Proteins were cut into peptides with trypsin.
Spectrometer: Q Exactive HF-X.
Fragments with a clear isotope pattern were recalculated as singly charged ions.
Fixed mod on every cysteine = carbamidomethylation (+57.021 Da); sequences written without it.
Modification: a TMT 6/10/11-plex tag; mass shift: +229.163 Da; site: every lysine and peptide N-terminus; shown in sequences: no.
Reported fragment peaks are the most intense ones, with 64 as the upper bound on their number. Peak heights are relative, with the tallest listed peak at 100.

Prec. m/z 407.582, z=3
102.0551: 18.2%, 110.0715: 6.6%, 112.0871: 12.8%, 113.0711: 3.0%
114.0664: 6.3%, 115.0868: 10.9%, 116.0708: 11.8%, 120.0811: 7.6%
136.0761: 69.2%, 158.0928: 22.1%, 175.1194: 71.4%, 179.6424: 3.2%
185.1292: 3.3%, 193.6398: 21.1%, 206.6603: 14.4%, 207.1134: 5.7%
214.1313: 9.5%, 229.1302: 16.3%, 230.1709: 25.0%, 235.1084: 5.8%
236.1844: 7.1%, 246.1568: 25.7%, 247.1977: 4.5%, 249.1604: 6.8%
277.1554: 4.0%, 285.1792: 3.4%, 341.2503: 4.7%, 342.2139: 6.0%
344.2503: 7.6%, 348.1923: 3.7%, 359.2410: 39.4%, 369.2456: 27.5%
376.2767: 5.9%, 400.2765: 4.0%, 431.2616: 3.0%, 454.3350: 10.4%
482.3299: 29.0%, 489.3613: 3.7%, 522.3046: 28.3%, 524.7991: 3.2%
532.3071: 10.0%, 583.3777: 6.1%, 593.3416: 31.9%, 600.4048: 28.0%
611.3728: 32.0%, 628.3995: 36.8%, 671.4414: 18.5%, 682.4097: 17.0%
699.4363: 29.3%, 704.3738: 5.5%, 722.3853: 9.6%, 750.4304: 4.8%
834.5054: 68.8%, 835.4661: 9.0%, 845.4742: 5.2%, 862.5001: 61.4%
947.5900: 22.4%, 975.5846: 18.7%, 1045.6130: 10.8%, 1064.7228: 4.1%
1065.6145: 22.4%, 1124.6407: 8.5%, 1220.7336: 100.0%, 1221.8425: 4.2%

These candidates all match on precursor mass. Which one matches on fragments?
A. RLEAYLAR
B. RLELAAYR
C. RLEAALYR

It is A, RLEAYLAR. Looking at matched b and y ions, we get 12 for A, 6 for B and 8 for C.

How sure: 99%
Annotated peaks:
1220.73 → prec+
175.12 → y1+
136.08 → imm. Y
834.51 → a5+
862.50 → b5+
359.24 → y3+
628.40 → b3+
611.37 → b3-NH3+
593.34 → y5+
699.44 → b4+
482.33 → b2-NH3+
522.30 → y4+
600.40 → a3+
246.16 → y2+
230.17 → cleaved tag
947.59 → a6+
158.09 → y1-NH3+
193.64 → b1++
975.58 → b6+
671.44 → a4+
102.06 → imm. E
682.41 → b4-NH3+
229.13 → y2-NH3+
112.09 → imm. R-NH3
722.39 → y6+
835.47 → y7+
249.16 → internal YL-CO
342.21 → y3-NH3+
235.11 → internal AY
207.11 → internal AY-CO
704.37 → y6-H2O+
845.47 → b5-NH3+
277.16 → internal YL
348.19 → internal AYL
185.13 → internal LA